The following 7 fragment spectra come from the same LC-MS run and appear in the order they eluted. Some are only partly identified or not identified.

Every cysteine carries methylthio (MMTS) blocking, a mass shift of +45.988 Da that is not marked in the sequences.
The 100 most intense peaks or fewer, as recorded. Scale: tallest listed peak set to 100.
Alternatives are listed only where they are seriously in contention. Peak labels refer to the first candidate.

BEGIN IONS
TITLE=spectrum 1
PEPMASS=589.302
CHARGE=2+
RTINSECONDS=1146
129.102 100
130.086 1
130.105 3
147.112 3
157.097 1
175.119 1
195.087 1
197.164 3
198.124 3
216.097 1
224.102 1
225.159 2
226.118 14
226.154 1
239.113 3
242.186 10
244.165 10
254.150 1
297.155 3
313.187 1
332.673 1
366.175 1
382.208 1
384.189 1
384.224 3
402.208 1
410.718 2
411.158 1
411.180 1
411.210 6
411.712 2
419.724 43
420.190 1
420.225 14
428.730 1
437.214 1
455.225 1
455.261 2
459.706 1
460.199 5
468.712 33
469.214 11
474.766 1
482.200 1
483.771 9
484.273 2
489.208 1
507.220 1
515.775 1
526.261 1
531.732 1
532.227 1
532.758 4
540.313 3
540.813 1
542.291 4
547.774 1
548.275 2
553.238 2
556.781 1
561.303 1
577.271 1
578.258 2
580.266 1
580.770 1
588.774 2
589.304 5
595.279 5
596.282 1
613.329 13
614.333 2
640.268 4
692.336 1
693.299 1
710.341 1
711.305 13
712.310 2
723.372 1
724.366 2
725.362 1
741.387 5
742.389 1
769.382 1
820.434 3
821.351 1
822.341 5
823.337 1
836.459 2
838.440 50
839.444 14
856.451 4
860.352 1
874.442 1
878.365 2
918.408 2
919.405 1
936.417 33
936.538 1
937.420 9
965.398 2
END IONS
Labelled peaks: 147.112 (y1); 244.165 (y2); 482.200 (y4); 553.238 (y5); 640.268 (y6); 711.305 (y7); 420.190 (y8 2+); 936.417 (y9); 468.712 (y9 2+); 532.758 (y10 2+); 242.186 (b2); 313.187 (b6 2+); 384.224 (b8 2+); 129.102 (y1-H2O); 130.086 (y1-NH3); 226.154 (y2-H2O); 455.261 (y5-H3PO4); 542.291 (y6-H3PO4); 613.329 (y7-H3PO4); 693.299 (y7-H2O); 741.387 (y8-H3PO4); 821.351 (y8-H2O); 822.341 (y8-NH3); 411.180 (y8-H2O 2+); 838.440 (y9-H3PO4); 918.408 (y9-H2O); 419.724 (y9-H3PO4 2+); 459.706 (y9-H2O 2+); 460.199 (y9-NH3 2+); 483.771 (y10-H3PO4 2+); 225.159 (b2-NH3); 836.459 (b9-H3PO4); 540.313 (precursor-H3PO4 2+); 589.304 (precursor 2+); 198.124 (internal PQ-CO); 226.118 (internal PQ); 297.155 (internal PQA); 384.189 (internal PQAS); 455.225 (internal PQASA); 526.261 (internal PQASAA); 130.105 (y1-H2O 13C); 420.225 (y9-H3PO4 2+ 13C); 469.214 (y9 2+ 13C); 484.273 (y10-H3PO4 2+ 13C); 540.813 (precursor-H3PO4 2+ 13C); 614.333 (y7-H3PO4 13C); 712.310 (y7 13C); 742.389 (y8-H3PO4 13C); 823.337 (y8-NH3 13C); 839.444 (y9-H3PO4 13C); 919.405 (y9-H2O 13C); 937.420 (y9 13C)
First choice: LKPQASAAS[Phospho]PK
Reliability: likely, 80%

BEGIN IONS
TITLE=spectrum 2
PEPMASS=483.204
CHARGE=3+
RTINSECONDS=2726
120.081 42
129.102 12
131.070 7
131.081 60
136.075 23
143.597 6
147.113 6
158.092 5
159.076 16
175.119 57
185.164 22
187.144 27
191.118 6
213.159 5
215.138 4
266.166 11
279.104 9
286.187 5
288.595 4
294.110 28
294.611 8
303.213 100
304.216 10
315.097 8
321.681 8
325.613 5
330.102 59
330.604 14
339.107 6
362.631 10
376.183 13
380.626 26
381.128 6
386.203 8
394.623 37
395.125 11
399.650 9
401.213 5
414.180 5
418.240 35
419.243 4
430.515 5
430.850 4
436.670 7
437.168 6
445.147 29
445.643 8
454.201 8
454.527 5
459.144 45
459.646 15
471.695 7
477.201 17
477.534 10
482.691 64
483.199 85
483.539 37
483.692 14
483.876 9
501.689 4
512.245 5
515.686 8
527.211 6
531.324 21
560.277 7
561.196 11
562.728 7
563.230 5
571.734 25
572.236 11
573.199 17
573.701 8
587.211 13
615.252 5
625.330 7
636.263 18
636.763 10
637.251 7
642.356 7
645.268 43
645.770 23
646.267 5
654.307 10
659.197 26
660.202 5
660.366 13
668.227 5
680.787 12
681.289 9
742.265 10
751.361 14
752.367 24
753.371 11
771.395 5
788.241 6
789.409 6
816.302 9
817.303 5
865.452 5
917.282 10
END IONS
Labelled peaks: 175.119 (y1); 303.213 (y2); 418.240 (y3); 531.324 (y4); 266.166 (y4 2+); 660.366 (y5); 789.409 (y6); 471.695 (y7 2+); 571.734 (y9 2+); 645.268 (y10 2+); 430.515 (y10 3+); 680.787 (y11 2+); 159.076 (b2); 659.197 (b6); 788.241 (b7); 917.282 (b8); 637.251 (b11 2+); 158.092 (y1-NH3); 286.187 (y2-NH3); 143.597 (y2-NH3 2+); 401.213 (y3-NH3); 642.356 (y5-H2O); 321.681 (y5-H2O 2+); 771.395 (y6-H2O); 386.203 (y6-H2O 2+); 527.211 (y8-H2O 2+); 562.728 (y9-H2O 2+); 636.263 (y10-H2O 2+); 131.081 (a2); 477.201 (precursor-H2O 3+); 120.081 (immonium F); 304.216 (y2 13C); 419.243 (y3 13C); 430.850 (y10 3+ 13C); 477.534 (precursor-H2O 3+ 13C); 563.230 (y9-H2O 2+ 13C); 572.236 (y9 2+ 13C); 636.763 (y10-H2O 2+ 13C); 645.770 (y10 2+ 13C); 646.267 (y10 2+ 13C2); 660.202 (b6 13C); 681.289 (y11 2+ 13C)
First choice: SAFAEDEELDKR, carrying a calcium ion in place of two protons (+37.947 Da) at an undetermined site
Reliability: probable, 90%

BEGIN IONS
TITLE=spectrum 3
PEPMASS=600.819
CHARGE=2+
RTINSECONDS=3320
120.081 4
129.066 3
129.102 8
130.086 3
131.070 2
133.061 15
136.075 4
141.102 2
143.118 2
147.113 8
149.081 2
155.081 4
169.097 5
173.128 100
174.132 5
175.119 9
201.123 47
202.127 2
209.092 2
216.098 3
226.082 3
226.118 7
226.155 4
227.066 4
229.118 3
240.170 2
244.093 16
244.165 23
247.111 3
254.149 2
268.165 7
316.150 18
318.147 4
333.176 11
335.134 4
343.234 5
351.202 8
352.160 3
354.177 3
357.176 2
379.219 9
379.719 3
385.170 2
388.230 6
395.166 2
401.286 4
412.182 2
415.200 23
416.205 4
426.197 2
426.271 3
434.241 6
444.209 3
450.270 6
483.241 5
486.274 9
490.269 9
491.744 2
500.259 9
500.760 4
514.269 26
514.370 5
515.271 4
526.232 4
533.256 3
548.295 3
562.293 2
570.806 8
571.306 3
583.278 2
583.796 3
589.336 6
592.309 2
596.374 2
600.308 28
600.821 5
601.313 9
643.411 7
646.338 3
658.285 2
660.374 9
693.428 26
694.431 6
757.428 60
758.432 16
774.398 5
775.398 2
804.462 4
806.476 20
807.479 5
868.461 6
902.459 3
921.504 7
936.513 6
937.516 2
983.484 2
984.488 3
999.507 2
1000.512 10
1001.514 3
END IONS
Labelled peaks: 147.113 (y1); 244.165 (y2); 343.234 (y3); 490.269 (y4); 589.336 (y5); 660.374 (y6); 757.428 (y7); 379.219 (y7 2+); 1000.512 (y9); 201.123 (b2); 316.150 (b3); 444.209 (b4); 129.102 (y1-H2O); 130.086 (y1-NH3); 226.155 (y2-H2O); 426.271 (y4-CH4SO); 596.374 (y6-CH4SO); 693.428 (y7-CH4SO); 868.461 (y8-NH3); 936.513 (y9-CH4SO); 983.484 (y9-NH3); 548.295 (y10-H2O 2+); 426.197 (b4-H2O); 173.128 (a2); 592.309 (precursor-NH3 2+); 600.821 (precursor 2+); 141.102 (internal PA-CO); 169.097 (internal PA); 216.098 (internal DQ-CO); 226.118 (internal QP); 229.118 (internal LD); 244.093 (internal DQ); 247.111 (internal VM[Oxidation]); 268.165 (internal PAV); 318.147 (internal AVM[Oxidation]); 357.176 (internal LDQ); 412.182 (internal DQPA); 415.200 (internal PAVM[Oxidation]); 514.269 (internal PAVM[Oxidation]V); 174.132 (a2 13C); 202.127 (b2 13C); 379.719 (y7 2+ 13C); 416.205 (internal PAVM[Oxidation] 13C); 515.271 (internal PAVM[Oxidation]V 13C); 694.431 (y7-CH4SO 13C); 758.432 (y7 13C); 937.516 (y9-CH4SO 13C); 984.488 (y9-NH3 13C); 1001.514 (y9 13C)
First choice: SLDQPAVM[Oxidation]VPK
Reliability: confident, 99%
Backbone bonds with an ion: 9 of 10

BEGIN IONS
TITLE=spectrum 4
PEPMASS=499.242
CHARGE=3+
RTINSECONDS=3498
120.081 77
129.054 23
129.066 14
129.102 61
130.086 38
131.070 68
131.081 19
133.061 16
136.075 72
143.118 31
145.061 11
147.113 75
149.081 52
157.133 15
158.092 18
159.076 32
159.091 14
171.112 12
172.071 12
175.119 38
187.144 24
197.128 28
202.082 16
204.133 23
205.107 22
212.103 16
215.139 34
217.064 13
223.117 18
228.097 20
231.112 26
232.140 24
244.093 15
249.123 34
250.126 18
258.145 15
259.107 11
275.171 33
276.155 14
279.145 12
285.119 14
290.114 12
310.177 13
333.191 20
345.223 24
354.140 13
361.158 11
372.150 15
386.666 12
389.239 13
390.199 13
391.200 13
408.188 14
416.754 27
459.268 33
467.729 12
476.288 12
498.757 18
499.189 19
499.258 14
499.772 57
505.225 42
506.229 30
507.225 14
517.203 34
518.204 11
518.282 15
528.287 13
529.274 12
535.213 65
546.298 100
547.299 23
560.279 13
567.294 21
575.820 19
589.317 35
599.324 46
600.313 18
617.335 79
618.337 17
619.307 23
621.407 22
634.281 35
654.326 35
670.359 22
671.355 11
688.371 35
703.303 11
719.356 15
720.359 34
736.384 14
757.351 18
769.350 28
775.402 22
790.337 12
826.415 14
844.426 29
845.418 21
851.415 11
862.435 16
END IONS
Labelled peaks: 175.119 (y1); 232.140 (y2); 345.223 (y3); 459.268 (y4); 546.298 (y5); 617.335 (y6); 688.371 (y7); 775.402 (y8); 862.435 (y9); 145.061 (b2); 372.150 (b5); 535.213 (b6); 634.281 (b7); 158.092 (y1-NH3); 528.287 (y5-H2O); 529.274 (y5-NH3); 599.324 (y6-H2O); 600.313 (y6-NH3); 670.359 (y7-H2O); 844.426 (y9-H2O); 228.097 (b3-H2O); 285.119 (b4-H2O); 354.140 (b5-H2O); 517.203 (b6-H2O); 703.303 (b8-H2O); 790.337 (b9-H2O); 290.114 (internal GS[Dehydrated]Y); 136.075 (immonium Y); 518.204 (b6-H2O 13C); 547.299 (y5 13C); 618.337 (y6 13C)
First choice: SGTGS[Dehydrated]YVSSAASNLGR
Reliability: possible, 45%
Other contenders: SGT[Dehydrated]GSYVSSAASNLGR, possible, 40%; S[Dehydrated]GTGSYVSSAASNLGR, unlikely, 5%

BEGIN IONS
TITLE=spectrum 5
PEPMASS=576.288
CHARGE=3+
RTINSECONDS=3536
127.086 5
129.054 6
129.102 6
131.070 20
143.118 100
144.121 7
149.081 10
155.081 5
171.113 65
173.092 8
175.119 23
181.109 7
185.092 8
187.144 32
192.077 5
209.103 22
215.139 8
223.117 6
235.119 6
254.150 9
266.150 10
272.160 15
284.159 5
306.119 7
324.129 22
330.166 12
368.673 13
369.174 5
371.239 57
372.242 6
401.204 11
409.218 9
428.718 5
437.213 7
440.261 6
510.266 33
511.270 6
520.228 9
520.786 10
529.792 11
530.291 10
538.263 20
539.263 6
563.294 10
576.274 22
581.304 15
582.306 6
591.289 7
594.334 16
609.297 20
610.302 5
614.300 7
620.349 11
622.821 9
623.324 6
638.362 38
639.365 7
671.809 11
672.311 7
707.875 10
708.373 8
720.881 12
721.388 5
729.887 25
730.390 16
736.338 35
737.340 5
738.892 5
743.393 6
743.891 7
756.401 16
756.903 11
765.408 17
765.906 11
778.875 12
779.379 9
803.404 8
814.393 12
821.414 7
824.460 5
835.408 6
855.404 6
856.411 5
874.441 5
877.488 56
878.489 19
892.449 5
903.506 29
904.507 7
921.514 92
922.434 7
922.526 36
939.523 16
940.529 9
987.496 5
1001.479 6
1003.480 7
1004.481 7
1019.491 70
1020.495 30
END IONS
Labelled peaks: 175.119 (y1); 371.239 (y3); 736.338 (y6); 368.673 (y6 2+); 835.408 (y7); 922.434 (y8); 1019.491 (y9); 614.300 (y11 2+); 671.809 (y12 2+); 778.875 (y14 2+); 814.393 (y15 2+); 171.113 (b2); 272.160 (b3); 892.449 (b9); 440.261 (y4-H3PO4); 520.228 (y4-H2O); 638.362 (y6-H3PO4); 824.460 (y8-H3PO4); 921.514 (y9-H3PO4); 1001.479 (y9-H2O); 529.792 (y10-H3PO4 2+); 622.821 (y12-H3PO4 2+); 729.887 (y14-H3PO4 2+); 765.408 (y15-H3PO4 2+); 254.150 (b3-H2O); 874.441 (b9-H2O); 143.118 (a2); 155.081 (internal AT-H2O); 173.092 (internal AT); 181.109 (internal AH-CO); 185.092 (internal PS); 187.144 (internal TI-CO); 209.103 (internal AH); 215.139 (internal TI); 235.119 (internal HP); 266.150 (internal PSV-H2O); 284.159 (internal PSV); 324.129 (internal DAH); 330.166 (internal TID); 401.204 (internal ATID); 437.213 (internal IDAH); 144.121 (a2 13C); 369.174 (y6 2+ 13C); 372.242 (y3 13C); 530.291 (y10-H3PO4 2+ 13C); 623.324 (y12-H3PO4 2+ 13C); 639.365 (y6-H3PO4 13C); 672.311 (y12 2+ 13C); 730.390 (y14-H3PO4 2+ 13C); 737.340 (y6 13C); 765.906 (y15-H3PO4 2+ 13C); 779.379 (y14 2+ 13C); 1020.495 (y9 13C)
First choice: VATIDAHPSVPTS[Phospho]PVR
Reliability: confident, 98%
Backbone bonds with an ion: 11 of 15
Species: Marchantia polymorpha

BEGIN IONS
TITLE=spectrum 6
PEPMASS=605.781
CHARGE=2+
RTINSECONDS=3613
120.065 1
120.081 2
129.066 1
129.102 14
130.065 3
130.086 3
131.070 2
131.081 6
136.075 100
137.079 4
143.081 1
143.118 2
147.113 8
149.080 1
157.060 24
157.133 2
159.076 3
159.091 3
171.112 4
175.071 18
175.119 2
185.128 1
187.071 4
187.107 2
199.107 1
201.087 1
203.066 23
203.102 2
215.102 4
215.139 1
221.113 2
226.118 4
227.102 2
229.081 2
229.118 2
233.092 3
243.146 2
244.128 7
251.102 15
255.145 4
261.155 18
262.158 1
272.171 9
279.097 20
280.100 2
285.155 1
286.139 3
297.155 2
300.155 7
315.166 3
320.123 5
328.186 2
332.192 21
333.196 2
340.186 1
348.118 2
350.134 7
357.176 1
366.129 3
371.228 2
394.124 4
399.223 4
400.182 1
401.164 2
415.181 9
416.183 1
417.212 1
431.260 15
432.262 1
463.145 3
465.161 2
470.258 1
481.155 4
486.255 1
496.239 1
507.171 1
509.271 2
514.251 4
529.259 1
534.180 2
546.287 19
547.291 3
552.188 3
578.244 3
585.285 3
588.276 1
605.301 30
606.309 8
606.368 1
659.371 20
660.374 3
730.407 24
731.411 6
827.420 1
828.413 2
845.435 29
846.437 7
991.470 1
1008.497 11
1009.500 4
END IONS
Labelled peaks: 147.113 (y1); 261.155 (y2); 332.192 (y3); 431.260 (y4); 546.287 (y5); 659.371 (y6); 730.407 (y7); 845.435 (y8); 1008.497 (y9); 203.066 (b2); 366.129 (b3); 481.155 (b4); 552.188 (b5); 129.102 (y1-H2O); 130.086 (y1-NH3); 243.146 (y2-H2O); 244.128 (y2-NH3); 315.166 (y3-NH3); 529.259 (y5-NH3); 827.420 (y8-H2O); 828.413 (y8-NH3); 991.470 (y9-NH3); 496.239 (y9-NH3 2+); 348.118 (b3-H2O); 463.145 (b4-H2O); 534.180 (b5-H2O); 175.071 (a2); 143.118 (internal VA-CO); 157.133 (internal AL-CO); 159.076 (internal DA-CO); 171.112 (internal VA); 185.128 (internal AL); 187.071 (internal DA); 187.107 (internal DV-CO); 215.102 (internal DV); 229.118 (internal LD); 251.102 (internal DY-CO); 279.097 (internal DY); 285.155 (internal VAN); 286.139 (internal DVA); 300.155 (internal DAL); 328.186 (internal LDV); 350.134 (internal YDA); 394.124 (internal DYD); 399.223 (internal ALDV); 400.182 (internal DVAN); 415.181 (internal DALD); 465.161 (internal DYDA); 136.075 (immonium Y); 137.079 (immonium Y 13C); 262.158 (y2 13C); 280.100 (internal DY 13C); 333.196 (y3 13C); 416.183 (internal DALD 13C); 432.262 (y4 13C); 547.291 (y5 13C); 660.374 (y6 13C); 731.411 (y7 13C); 846.437 (y8 13C); 1009.500 (y9 13C)
First choice: SDYDALDVANK
Reliability: confident, 99%
Backbone bonds with an ion: 9 of 10
Species: Marchantia polymorpha

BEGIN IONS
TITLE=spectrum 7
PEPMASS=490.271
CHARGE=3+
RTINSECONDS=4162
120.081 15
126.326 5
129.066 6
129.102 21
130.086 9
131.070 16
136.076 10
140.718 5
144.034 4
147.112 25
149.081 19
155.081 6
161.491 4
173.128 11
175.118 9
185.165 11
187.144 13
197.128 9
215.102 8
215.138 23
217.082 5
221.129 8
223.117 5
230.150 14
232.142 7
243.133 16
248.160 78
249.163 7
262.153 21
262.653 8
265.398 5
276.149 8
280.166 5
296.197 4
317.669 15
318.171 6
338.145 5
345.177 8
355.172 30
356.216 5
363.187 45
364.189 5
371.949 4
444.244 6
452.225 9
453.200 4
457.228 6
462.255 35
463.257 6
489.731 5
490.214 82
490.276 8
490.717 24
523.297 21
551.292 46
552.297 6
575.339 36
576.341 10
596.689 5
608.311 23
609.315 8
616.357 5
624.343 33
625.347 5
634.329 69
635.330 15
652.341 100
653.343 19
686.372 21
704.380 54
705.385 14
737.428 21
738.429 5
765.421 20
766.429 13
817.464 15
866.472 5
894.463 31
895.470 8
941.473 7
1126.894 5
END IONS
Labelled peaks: 147.112 (y1); 248.160 (y2); 363.187 (y3); 462.255 (y4); 575.339 (y5); 704.380 (y6); 817.464 (y7); 355.172 (b3); 452.225 (b4); 551.292 (b5); 276.149 (b5 2+); 652.341 (b6); 765.421 (b7); 894.463 (b8); 129.102 (y1-H2O); 130.086 (y1-NH3); 230.150 (y2-H2O); 345.177 (y3-H2O); 444.244 (y4-H2O); 223.117 (y4-NH3 2+); 686.372 (y6-H2O); 338.145 (b3-NH3); 634.329 (b6-H2O); 317.669 (b6-H2O 2+); 523.297 (a5); 624.343 (a6); 737.428 (a7); 866.472 (a8); 187.144 (internal TI-CO); 197.128 (internal PV); 215.102 (internal VD); 215.138 (internal TI); 217.082 (internal DT); 243.133 (internal IE); 356.216 (internal IEL); 457.228 (internal ELVD); 249.163 (y2 13C); 318.171 (b6-H2O 2+ 13C); 364.189 (y3 13C); 463.257 (y4 13C); 552.297 (b5 13C); 576.341 (y5 13C); 625.347 (a6 13C); 635.330 (b6-H2O 13C); 653.343 (b6 13C); 705.385 (y6 13C); 738.429 (a7 13C); 766.429 (b7 13C); 895.470 (b8 13C)
First choice: [Delta:H(2)C(2)]-DGRPVTIELVDTK
Reliability: probable, 85%
Backbone bonds with an ion: 10 of 12
Species: Marchantia polymorpha

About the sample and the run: Origin (species): Marchantia polymorpha. Proteolytic enzyme: trypsin. Spectra were recorded on Orbitrap Exploris 480 using HCD fragmentation.